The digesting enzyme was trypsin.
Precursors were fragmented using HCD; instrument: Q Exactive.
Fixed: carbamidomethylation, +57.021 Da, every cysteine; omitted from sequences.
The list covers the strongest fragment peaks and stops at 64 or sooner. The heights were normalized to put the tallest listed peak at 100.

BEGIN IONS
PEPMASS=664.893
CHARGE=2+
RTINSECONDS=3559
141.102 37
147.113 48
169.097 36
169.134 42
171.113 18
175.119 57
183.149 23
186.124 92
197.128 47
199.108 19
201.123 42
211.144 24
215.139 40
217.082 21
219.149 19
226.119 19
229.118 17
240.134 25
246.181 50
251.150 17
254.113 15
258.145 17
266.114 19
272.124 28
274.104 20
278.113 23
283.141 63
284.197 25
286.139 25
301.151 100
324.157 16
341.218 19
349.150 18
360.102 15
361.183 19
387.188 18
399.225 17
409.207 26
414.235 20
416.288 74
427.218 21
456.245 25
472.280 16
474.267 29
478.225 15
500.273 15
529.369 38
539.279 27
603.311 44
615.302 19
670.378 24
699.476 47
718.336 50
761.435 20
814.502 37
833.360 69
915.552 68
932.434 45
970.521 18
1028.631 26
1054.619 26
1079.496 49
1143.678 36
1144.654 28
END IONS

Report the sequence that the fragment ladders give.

A neutral mass of 1327.771 Da follows from the precursor at m/z 664.893 with charge 2+.

y series, C-terminal end first, starting from the mass of water plus a proton (19.018):
y1 147.113: +128.095 = K
y2 246.181: +99.068 = V
y4 416.288: +170.107 = a gap consistent with A + V, or G + L/I
y5 529.369: +113.081 = L/I
y7 699.476: +170.107 = a gap consistent with A + V, or G + L/I
y8 814.502: +115.026 = D
y9 915.552: +101.050 = T
y10 1028.631: +113.079 = L/I
Whole peptide (MH+) minus the last y ion: 300.15 = residues not identified by this step

b series, read from the N-terminus, beginning at a proton (1.007):
b2 186.124: +185.117 = a gap consistent with G + K
b3 301.151: +115.027 = D
b4 414.235: +113.084 = L/I
b ion 970.521: +556.286 = residues not identified by this step
Going from the last b ion to the whole peptide (MH+ minus water): 340.25 = residues not identified by this step

From b 970.521, y 416.288 and the neutral mass: 57.02 = G
From b 970.521, y 246.181 and the neutral mass: 113.08 = L/I

Reading, N- to C-terminus: [185.117 Da]DLTD[170.107 Da]LGLVK (unresolved stretches are given as masses). L = Leu or Ile.

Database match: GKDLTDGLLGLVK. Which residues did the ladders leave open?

The gap of 185.117 is GK, calculated 185.116.
The gap of 170.107 is GL, calculated 170.106.
Peptide mass: 1327.771 Da (calculated).

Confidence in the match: almost certain
Peak labels: y1 = 147.113, y2 = 246.181, y4 = 416.288, y5 = 529.369, y7 = 699.476, y8 = 814.502, y9 = 915.552, y10 = 1028.631, b2 = 186.124, b3 = 301.151, b4 = 414.235, b10 = 970.521, b2-17 = 169.097, b3-18 = 283.141, internal TDG = 274.104, internal GLL = 284.197, internal DGL = 286.139, internal GLLG = 341.218, internal LTDG = 387.188, internal DGLL = 399.225